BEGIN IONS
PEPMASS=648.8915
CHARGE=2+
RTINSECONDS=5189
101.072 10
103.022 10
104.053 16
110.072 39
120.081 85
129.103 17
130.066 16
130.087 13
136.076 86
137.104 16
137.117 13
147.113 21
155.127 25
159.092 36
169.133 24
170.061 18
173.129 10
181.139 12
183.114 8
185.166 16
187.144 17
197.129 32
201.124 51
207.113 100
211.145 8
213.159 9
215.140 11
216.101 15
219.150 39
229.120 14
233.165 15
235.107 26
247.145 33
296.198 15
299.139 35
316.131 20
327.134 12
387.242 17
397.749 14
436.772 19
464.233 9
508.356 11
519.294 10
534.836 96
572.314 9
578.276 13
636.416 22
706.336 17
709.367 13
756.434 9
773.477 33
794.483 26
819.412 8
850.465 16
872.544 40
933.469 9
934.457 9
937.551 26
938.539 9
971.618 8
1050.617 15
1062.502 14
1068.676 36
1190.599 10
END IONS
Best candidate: DIPVVHQLLTR[Label:13C(6)]
Estimated probability: 0.99
Mods: a heavy SILAC label on R11
Chemical formula: C52[13C]6H99N17O16
Theoretical neutral mass: 1295.7657 Da
Bonds covered: 7 of 10
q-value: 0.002
Neutral mass: 1295.768 Da
Marked peaks: 181.14 = y1+ +R[Label:13C(6)]; 508.36 = y4+ +LLT; 636.42 = y5+ +Q; 773.48 = y6+ +H; 387.24 = y6++; 872.54 = y7+ +V; 436.77 = y7++; 971.62 = y8+ +V; 1068.68 = y9+ +P; 534.84 = y9++; 229.12 = b2+ +DI; 201.12 = a2+; 296.20 = int(PVV); 101.07 = Imm-Q; 110.07 = Imm-H

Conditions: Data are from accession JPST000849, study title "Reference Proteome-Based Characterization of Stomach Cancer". Organism of origin: Homo sapiens. Sample conditions: strain: SNU-1; material: cells; health: stomach cancer; fraction: fraction 7. Digestion enzyme: trypsin. The instrument in this experiment was Q Exactive; ions were fragmented by HCD.